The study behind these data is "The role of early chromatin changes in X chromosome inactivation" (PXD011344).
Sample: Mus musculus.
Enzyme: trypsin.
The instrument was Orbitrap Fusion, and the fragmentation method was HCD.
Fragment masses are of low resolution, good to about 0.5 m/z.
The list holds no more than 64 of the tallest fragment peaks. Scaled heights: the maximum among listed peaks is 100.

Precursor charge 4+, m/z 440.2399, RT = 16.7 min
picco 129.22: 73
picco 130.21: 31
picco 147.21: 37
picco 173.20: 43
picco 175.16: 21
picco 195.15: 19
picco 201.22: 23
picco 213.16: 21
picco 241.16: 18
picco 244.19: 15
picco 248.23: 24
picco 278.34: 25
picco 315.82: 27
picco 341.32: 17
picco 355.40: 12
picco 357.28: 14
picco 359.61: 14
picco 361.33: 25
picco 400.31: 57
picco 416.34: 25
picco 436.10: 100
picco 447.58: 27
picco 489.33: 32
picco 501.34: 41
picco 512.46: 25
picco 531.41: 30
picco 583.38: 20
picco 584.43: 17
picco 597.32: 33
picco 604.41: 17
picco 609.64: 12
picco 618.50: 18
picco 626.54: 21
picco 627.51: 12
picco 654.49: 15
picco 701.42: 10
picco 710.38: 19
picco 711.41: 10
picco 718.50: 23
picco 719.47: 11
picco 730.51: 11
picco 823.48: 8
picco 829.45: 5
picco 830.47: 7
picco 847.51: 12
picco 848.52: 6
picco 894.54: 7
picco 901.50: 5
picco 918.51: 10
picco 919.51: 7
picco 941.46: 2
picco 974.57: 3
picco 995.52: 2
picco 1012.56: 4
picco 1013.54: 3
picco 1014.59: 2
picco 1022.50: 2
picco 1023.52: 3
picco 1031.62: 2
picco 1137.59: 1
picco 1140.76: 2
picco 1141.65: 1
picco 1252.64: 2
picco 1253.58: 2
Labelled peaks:
m/z 147.21: y1 +K
m/z 248.23: y2 +T
m/z 361.33: y3 +L
m/z 489.33: y4 +K
m/z 604.41: y5 +D
m/z 718.50: y6 +N
m/z 847.51: y7 +E
m/z 918.51: y8 +A
m/z 1031.62: y9 +L
m/z 501.34: y13+++
m/z 129.22: y1-H2O
m/z 701.42: y6-NH3
m/z 829.45: y7-H2O
m/z 830.47: y7-NH3
m/z 901.50: y8-NH3
m/z 241.16: b2-NH3
m/z 597.32: b5-NH3
m/z 710.38: b6-NH3
m/z 823.48: b7-NH3
m/z 894.54: b8-NH3
m/z 1023.52: b9-NH3
m/z 626.54: b11-H2O++
m/z 436.10: p-H2O++++
m/z 711.41: b6-NH3 M+1
m/z 719.47: y6 M+1
m/z 848.52: y7 M+1
m/z 919.51: y8 M+1
Proposed peptides:
#1 QEAERLLAENDKLTK, high, 99%
Calculated mass: 1756.9319 Da
Mass error: -0.8 ppm
Intensity explained: 49%
Protein: Uveal autoantigen with coiled-coil domains and ankyrin repeats (Uaca, Q8CGB3)
Protein positions: 782-796
Protein's organism: Mus musculus
Observed mass: 1756.930 Da
Residues whose order the peaks leave open: Q1-E2, A3-L6